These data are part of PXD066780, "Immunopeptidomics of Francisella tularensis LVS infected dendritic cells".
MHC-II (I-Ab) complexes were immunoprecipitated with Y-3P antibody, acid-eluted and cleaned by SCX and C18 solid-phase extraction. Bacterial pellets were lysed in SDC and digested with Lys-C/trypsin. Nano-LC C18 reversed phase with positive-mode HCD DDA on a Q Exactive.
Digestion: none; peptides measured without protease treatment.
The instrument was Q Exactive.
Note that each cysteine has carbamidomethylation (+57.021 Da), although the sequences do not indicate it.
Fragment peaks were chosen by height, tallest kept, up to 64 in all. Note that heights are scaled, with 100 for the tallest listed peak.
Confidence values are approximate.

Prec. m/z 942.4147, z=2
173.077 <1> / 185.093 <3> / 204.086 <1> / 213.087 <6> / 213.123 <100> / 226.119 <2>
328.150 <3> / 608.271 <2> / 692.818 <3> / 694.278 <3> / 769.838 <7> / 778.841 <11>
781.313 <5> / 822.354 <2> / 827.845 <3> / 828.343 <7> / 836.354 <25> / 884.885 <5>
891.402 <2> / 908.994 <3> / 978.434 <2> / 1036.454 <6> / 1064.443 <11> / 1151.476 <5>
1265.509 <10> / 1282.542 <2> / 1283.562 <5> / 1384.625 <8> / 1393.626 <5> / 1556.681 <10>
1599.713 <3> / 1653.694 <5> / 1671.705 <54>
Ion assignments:
y2 +PP: 213.123
y3 +D: 328.150
b6: 694.278
b7 +S: 781.313
b9 +PW: 1064.443
b10 +S: 1151.476
b11 +N: 1265.509
b13 +KY: 1556.681
b13 2+: 778.841
b14 +D: 1671.705
b14 2+: 836.354
b15 2+ +P: 884.885
b13-H2O 2+: 769.838
b14-H2O: 1653.694
b14-NH3 2+: 827.845
a9: 1036.454
internal SP: 185.093
internal DP: 213.087
Possible peptides:
1. DGDSYRSPWSNKYDPP (99%)
Modified residues: none
Theoretical neutral mass: 1882.8122 Da
Matched intensity: 85%
Bond coverage: 8 of 15
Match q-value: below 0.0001
Precursor neutral mass: 1882.815 Da
Residues the ladder does not order: D1-R6, P8-W9, K12-Y13